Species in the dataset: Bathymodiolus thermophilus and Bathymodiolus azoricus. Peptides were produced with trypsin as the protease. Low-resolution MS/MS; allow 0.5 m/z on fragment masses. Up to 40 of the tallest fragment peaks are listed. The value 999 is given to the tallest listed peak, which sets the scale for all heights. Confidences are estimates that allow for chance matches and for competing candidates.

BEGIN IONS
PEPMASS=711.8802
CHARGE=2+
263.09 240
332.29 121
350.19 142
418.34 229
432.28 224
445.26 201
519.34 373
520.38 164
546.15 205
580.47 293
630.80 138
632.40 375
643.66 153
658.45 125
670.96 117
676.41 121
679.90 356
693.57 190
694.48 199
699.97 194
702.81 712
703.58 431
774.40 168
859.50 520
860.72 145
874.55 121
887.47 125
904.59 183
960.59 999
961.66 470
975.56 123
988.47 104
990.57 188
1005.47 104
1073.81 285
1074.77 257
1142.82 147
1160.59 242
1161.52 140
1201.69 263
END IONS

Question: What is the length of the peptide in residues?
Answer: 13 residues.

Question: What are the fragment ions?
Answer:
y9 960.59
p-H2O^2 702.81
y8 859.50
y9+i 961.66
y6 632.40
y5 519.34
y10 1073.81
b11-H2O 1201.69
y11 1160.59
b2 263.09
y4 418.34
b5-H2O 546.15
b4-H2O 445.26
b8 904.59
b7-NH3 774.40
y5+i 520.38
b3 350.19
y11+i 1161.52
b8-NH3 887.47
b9-NH3 988.47
b9 1005.47

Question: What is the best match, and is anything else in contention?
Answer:
* M(ox)DSITNLITTLGK [99%]

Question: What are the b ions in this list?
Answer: b2, b3, b8 and b9.